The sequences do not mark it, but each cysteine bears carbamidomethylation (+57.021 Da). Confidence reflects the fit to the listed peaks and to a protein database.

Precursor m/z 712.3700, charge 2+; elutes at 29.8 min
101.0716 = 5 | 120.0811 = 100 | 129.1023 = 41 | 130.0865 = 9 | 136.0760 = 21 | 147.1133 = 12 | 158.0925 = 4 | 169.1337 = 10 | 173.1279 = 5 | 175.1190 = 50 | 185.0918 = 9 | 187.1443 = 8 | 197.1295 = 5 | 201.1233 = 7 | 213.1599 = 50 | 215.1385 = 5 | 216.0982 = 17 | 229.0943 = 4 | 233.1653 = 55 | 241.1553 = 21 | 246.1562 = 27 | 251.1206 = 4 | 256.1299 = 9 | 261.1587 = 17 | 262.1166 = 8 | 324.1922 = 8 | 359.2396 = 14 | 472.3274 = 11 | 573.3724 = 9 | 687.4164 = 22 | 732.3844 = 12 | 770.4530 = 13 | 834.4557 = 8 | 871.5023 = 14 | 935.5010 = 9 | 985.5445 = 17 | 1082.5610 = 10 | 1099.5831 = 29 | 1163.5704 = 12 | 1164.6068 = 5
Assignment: IFNNTM[+15.9949]NTLIAR
Reliability: 99%
PTMs: oxidation on M6
Chemical formula: C61H102N18O19S
Theoretical neutral mass: 1422.7289 Da
Precursor error: -2.4 ppm
Matched intensity: 66%
Bonds covered: 9 of 11
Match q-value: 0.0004
Precursor neutral mass: 1422.725 Da
Order not shown by the fragments: I1-F2
Annotated peaks:
101.0716 = 5 = n/a | 120.0811 = 100 = F immonium | 129.1023 = 41 = n/a | 130.0865 = 9 = n/a | 136.0760 = 21 = n/a | 147.1133 = 12 = n/a | 158.0925 = 4 = y1-NH3 | 169.1337 = 10 = n/a | 173.1279 = 5 = n/a | 175.1190 = 50 = y1 | 185.0918 = 9 = n/a | 187.1443 = 8 = internal-TL-CO | 197.1295 = 5 = internal-TL-H2O | 201.1233 = 7 = n/a | 213.1599 = 50 = n/a | 215.1385 = 5 = internal-TL | 216.0982 = 17 = internal-NT | 229.0943 = 4 = internal-NN | 233.1653 = 55 = a2 | 241.1553 = 21 = n/a | 246.1562 = 27 = y2 | 251.1206 = 4 = n/a | 256.1299 = 9 = n/a | 261.1587 = 17 = b2 | 262.1166 = 8 = internal-FN | 324.1922 = 8 = n/a | 359.2396 = 14 = y3 | 472.3274 = 11 = y4 | 573.3724 = 9 = y5 | 687.4164 = 22 = y6 | 732.3844 = 12 = n/a | 770.4530 = 13 = y7-CH4SO | 834.4557 = 8 = y7 | 871.5023 = 14 = y8-CH4SO | 935.5010 = 9 = y8 | 985.5445 = 17 = y9-CH4SO | 1082.5610 = 10 = n/a | 1099.5831 = 29 = y10-CH4SO | 1163.5704 = 12 = y10 | 1164.6068 = 5 = n/a

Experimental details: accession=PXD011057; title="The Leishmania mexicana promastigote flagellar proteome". Sample from Leishmania mexicana MHOM/GT/2001/U1103. The study defines the protein composition of the Leishmania mexicana promastigote flagellum. Promastigotes were deflagellated by calcium shock and mechanical shearing; isolated flagella and deflagellated cell bodies were each split into detergent-soluble and detergent-insoluble fractions, and the four fractions were compared by label-free spectral index quantitation (SINQ) to find proteins enriched in each. Calcium shock and shearing, sucrose gradient centrifugation, 1% octylglucoside soluble/insoluble split; SDS-PAGE lanes cut into eight gel slices, TCEP/iodoacetamide, PNGase F deglycosylation, trypsin digestion, C18 desalting; Ultimate 3000 RSLCnano coupled to Q Exactive Orbitrap. Conditions of this sample: run type: fraction series; time: promastigote stage; material: deflagellated cell bodies; extract: detergent-soluble (1% octylglucoside supernatant); fraction: gel slice 3. Peptides were generated by digestion with trypsin. What were the spectra measured on? Q Exactive.